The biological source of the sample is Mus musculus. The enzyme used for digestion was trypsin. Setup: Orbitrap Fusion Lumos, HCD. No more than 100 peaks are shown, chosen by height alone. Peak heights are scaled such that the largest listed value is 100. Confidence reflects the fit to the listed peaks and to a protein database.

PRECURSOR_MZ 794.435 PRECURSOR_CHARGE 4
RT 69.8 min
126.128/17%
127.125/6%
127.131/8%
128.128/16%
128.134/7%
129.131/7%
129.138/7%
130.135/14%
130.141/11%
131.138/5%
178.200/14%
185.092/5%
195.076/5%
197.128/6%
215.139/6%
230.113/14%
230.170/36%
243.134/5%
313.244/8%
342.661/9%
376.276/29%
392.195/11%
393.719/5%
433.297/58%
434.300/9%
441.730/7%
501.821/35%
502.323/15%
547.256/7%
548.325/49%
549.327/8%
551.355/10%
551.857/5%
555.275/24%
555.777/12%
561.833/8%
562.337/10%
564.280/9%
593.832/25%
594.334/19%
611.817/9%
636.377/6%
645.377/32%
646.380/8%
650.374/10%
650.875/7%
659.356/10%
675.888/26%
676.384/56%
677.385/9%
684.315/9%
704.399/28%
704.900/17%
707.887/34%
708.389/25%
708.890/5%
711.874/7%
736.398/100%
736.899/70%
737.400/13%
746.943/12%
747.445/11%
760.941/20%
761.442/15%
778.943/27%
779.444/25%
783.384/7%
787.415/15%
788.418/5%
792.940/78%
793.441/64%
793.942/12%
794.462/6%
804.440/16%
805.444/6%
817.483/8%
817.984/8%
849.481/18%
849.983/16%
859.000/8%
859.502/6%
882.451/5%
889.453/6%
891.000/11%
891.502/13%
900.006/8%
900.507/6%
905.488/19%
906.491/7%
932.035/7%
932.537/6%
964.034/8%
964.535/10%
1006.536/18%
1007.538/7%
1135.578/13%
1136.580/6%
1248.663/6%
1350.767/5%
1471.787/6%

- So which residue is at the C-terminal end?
  Residue: lysine (K).

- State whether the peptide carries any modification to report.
  Yes - a TMT 6/10/11-plex tag on the N-terminus, oxidation on M5 and a TMT 6/10/11-plex tag on K24.

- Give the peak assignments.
  376.276 -> y(1) +K[+229.1629]; 433.297 -> y(2) +G; 548.325 -> y(3) +D; 676.384 -> y(4) +Q; 804.440 -> y(5) +Q; 905.488 -> y(6) +T; 1006.536 -> y(7) +T; 1135.578 -> y(8) +E; 1248.663 -> y(9) +L; 593.832 -> b(8)²⁺; 650.374 -> b(9)²⁺ +I; 707.887 -> b(10)²⁺ +D; 1471.787 -> b(11) +G; 736.398 -> b(11)²⁺; 849.481 -> b(13)²⁺ +LI; 900.006 -> b(14)²⁺ +T; 964.034 -> b(15)²⁺ +Q; 659.356 -> y(4)-NH3; 787.415 -> y(5)-NH3; 393.719 -> y(5)-H2O²⁺; 1350.767 -> b(10)-CH4SO; 891.000 -> b(14)-H2O²⁺; 197.128 -> int(IT-H2O); 215.139 -> int(IT); 230.113 -> int(TQ); 243.134 -> int(LE); 230.170 -> whole tag; 126.128 -> reporter ion; 127.125 -> reporter ion; 127.131 -> reporter ion; 128.128 -> reporter ion; 128.134 -> reporter ion; 129.131 -> reporter ion; 129.138 -> reporter ion; 130.135 -> reporter ion; 130.141 -> reporter ion; 131.138 -> reporter ion; 434.300 -> y(2) isotope; 549.327 -> y(3) isotope; 594.334 -> b(8)²⁺ isotope; 650.875 -> b(9)²⁺ isotope; 677.385 -> y(4) isotope; 708.389 -> b(10)²⁺ isotope; 708.890 -> b(10)²⁺ 2nd isotope; 736.899 -> b(11)²⁺ isotope; 737.400 -> b(11)²⁺ 2nd isotope; 788.418 -> y(5)-NH3 isotope; 805.444 -> y(5) isotope; 849.983 -> b(13)²⁺ isotope; 891.502 -> b(14)-H2O²⁺ isotope; 900.507 -> b(14)²⁺ isotope; 906.491 -> y(6) isotope; 964.535 -> b(15)²⁺ isotope; 1007.538 -> y(7) isotope; 1136.580 -> y(8) isotope

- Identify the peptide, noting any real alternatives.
  [+229.1629]-RVQQM[+15.9949]IGQIDGLITQLETTQQDGK[+229.1629]
Estimated probability: 99%

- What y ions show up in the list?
  y1, y2, y3, y4, y5, y6, y7, y8 and y9.